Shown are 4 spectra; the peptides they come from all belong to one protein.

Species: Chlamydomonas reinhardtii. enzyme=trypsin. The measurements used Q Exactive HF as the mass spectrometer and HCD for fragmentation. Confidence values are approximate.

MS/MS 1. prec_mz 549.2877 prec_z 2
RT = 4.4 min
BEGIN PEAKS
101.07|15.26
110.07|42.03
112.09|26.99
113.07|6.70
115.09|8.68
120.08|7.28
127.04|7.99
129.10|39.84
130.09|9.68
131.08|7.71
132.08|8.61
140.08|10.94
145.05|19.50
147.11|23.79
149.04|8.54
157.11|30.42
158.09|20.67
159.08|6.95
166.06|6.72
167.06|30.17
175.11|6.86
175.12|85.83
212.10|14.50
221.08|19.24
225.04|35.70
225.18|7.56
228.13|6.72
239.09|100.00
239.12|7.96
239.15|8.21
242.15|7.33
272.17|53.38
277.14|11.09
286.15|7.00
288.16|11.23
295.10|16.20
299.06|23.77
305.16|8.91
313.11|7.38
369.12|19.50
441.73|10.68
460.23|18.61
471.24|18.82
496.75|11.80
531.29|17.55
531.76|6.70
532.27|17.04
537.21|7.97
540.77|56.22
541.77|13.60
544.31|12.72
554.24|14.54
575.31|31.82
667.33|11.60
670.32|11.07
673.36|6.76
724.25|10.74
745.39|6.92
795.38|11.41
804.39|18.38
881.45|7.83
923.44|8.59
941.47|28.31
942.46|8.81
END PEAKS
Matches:
* RHMELQQR | very high
Ions assigned: y(1) at 175.12; prec-NH3^2+ at 540.77; immonium H at 110.07; y(1)-H2O at 157.11; y(7) at 941.47; immonium R-NH3 at 112.09; y(1)-NH3 at 158.09; y(7)^2+ at 471.24; y(6) at 804.39; immonium Q at 101.07; b(4) at 554.24; y(4) at 544.31; b(5) at 667.33; b(6) at 795.38; b(2)-NH3 at 277.14; b(7) at 923.44; b(4)-NH3 at 537.21; y(2)-NH3 at 286.15; y(5) at 673.36

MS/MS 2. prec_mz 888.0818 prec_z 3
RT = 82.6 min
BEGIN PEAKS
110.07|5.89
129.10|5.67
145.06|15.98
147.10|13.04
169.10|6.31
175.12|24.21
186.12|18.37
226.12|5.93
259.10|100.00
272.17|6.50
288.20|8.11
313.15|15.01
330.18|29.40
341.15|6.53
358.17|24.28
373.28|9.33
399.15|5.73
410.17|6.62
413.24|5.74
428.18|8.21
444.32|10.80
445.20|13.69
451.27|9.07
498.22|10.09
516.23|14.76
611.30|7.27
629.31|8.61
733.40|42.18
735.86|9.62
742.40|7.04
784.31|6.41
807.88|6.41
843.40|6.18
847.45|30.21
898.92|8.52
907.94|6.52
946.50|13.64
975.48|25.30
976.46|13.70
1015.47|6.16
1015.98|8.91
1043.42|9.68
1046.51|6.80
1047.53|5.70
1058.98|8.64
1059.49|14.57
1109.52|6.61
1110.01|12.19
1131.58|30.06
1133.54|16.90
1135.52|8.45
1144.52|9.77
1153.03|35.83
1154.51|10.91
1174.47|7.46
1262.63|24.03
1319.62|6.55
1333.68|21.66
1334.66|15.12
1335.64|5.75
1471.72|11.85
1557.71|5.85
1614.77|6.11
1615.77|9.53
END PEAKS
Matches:
* SGNVSTSSEQAGSHAMGQVNPNAYLR | very high
Ions assigned: b(3) at 259.10; y(6) at 733.40; y(22)^2+ at 1153.03; y(7) at 847.45; y(10) at 1131.58; a(4) at 330.18; b(4) at 358.17; y(1) at 175.12; y(11) at 1262.63; y(12) at 1333.68; b(2) at 145.06; y(20)^2+ isotope at 1059.49; b(5) at 445.20; y(8) at 946.50; y(22)-NH3^2+ at 1144.52; y(13)^2+ at 735.86; y(15) isotope at 1615.77; y(3) at 451.27; y(19)^2+ isotope at 1015.98; y(20)^2+ at 1058.98; y(17)-NH3^2+ at 898.92; b(5)-NH3 at 428.18; y(2) at 288.20; y(21)^2+ at 1109.52; b(4)-NH3 at 341.15; y(15)^2+ at 807.88; y(16)^2+ at 843.40; y(19)^2+ at 1015.47; y(15) at 1614.77; immonium H at 110.07

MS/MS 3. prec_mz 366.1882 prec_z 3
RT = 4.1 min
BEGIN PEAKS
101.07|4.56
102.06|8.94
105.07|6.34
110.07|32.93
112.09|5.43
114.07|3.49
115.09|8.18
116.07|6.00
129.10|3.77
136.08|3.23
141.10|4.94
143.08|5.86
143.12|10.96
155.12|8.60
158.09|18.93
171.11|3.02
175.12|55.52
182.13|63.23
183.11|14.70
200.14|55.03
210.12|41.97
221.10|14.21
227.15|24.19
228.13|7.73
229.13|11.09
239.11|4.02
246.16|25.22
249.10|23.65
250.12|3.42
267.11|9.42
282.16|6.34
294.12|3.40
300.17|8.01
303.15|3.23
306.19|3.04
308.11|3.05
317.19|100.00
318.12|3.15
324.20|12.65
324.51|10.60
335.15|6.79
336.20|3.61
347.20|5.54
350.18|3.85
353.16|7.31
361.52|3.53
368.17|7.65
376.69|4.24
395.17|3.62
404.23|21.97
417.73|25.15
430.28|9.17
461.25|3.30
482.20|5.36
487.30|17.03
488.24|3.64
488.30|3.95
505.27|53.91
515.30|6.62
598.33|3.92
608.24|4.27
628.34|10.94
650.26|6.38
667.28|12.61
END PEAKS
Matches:
* SQHEQGIAAR | very high
Ions assigned: y(3) at 317.19; y(1) at 175.12; immonium H at 110.07; y(2) at 246.16; y(1)-NH3 at 158.09; y(5) at 487.30; b(6) at 667.28; y(2)-NH3 at 229.13; y(4) at 430.28; immonium E at 102.06; y(3)-NH3 at 300.17; b(3) at 353.16; b(3)-H2O at 335.15; b(6)-NH3 at 650.26; immonium R-NH3 at 112.09; b(4) at 482.20; immonium Q at 101.07; y(6)-NH3 at 598.33; int(QHE) at 395.17

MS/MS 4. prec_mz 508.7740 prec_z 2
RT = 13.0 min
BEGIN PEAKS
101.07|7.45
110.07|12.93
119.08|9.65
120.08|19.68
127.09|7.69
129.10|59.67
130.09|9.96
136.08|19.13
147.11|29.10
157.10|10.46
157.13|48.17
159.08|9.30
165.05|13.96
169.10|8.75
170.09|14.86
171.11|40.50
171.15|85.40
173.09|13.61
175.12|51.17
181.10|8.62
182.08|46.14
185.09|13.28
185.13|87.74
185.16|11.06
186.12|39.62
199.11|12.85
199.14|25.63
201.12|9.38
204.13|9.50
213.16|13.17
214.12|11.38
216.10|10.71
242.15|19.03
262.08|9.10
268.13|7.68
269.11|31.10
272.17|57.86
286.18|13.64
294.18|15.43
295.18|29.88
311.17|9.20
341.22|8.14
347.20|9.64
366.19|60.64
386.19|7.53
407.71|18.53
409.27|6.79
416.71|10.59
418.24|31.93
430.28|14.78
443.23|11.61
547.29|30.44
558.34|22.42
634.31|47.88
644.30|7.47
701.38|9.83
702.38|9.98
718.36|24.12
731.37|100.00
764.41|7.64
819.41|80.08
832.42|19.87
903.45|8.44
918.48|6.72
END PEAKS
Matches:
* LATPSEATAR | very high
Ions assigned: y(7) at 731.37; b(2) at 185.13; y(7)^2+ at 366.19; y(1) at 175.12; a(2) at 157.13; y(6) at 634.31; y(4) at 418.24; y(5) at 547.29; y(8) at 832.42; y(8)-H2O^2+ at 407.71; b(3) at 286.18; y(9)-H2O^2+ at 443.23; y(8)^2+ at 416.71; y(3) at 347.20; y(9) at 903.45

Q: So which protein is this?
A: Uncharacterized protein (CHLRE_12g531800v5, A8IVW2).

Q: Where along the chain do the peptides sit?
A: RHMELQQR (117-124), SGNVSTSSEQAGSHAMGQVNPNAYLR (169-194), LATPSEATAR (235-244), SQHEQGIAAR (264-273).

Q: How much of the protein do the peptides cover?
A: Sequence coverage is 11% (54 of 507 residues).